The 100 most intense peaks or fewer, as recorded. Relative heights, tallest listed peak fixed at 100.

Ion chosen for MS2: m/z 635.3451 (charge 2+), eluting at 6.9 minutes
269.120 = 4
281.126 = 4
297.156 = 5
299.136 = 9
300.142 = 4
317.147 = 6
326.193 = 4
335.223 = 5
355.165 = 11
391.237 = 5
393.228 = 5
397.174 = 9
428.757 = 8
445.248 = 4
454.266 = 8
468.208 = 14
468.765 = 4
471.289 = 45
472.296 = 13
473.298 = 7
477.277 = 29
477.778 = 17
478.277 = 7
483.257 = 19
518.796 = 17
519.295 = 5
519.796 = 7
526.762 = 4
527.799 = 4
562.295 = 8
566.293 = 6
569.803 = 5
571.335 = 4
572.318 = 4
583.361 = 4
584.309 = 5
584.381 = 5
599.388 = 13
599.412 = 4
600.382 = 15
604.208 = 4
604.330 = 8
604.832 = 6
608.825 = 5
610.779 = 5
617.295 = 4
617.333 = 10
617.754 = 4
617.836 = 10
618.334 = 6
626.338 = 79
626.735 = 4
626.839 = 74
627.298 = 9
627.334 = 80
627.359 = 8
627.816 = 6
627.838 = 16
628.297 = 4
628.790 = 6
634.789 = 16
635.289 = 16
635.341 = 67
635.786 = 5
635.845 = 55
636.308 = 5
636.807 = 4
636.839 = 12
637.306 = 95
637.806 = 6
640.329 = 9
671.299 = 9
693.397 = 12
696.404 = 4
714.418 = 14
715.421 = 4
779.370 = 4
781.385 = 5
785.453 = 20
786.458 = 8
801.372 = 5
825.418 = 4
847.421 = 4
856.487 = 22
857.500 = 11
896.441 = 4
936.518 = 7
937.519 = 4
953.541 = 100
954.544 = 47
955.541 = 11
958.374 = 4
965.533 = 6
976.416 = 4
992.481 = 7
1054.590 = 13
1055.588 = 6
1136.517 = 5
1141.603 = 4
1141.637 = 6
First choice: QSTPAADKPLNK [99%]
Formula: C54H92N16O19; Monoisotopic mass: 1268.6725 Da; Explained intensity: 59%; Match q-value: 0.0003; Precursor neutral mass: 1268.676 Da
Assigned peaks: y4+ at 471.29, y5+ at 599.39, y6+ at 714.42, y7+ at 785.45, y7++ at 393.23, y8+ at 856.49, y9+ at 953.54, y9++ at 477.28, y10+ at 1054.59, y10++ at 527.80, y11+ at 1141.64, b3+ at 317.15, b7+ at 671.30, b9+ at 896.44, b11++ at 562.30, y4-NH3+ at 454.27, y6-H2O+ at 696.40, y9-NH3+ at 936.52, y9-NH3++ at 468.77, y10-H2O++ at 518.80, b3-H2O+ at 299.14, b4-NH3+ at 397.17, b5-NH3+ at 468.21, b8-H2O+ at 781.39, p-H2O++ at 626.34, p++ at 635.34, internal PAADK at 483.26, b3-H2O+ iso1 at 300.14, y4+ iso1 at 472.30, y4+ iso2 at 473.30, y9++ iso1 at 477.78, y9++ iso2 at 478.28, y10-H2O++ iso1 at 519.30, p-H2O++ iso1 at 626.84, p++ iso1 at 635.85, y6+ iso1 at 715.42, y7+ iso1 at 786.46, y9-NH3+ iso1 at 937.52, y9+ iso1 at 954.54, y9+ iso2 at 955.54, y10+ iso1 at 1055.59

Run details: The sample analysed here came from Adineta vaga. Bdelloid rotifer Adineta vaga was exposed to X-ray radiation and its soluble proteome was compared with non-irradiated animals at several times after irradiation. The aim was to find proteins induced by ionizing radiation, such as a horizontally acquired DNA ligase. Proteolytic enzyme: trypsin. The mass spectrometer used for acquisition was timsTOF Pro.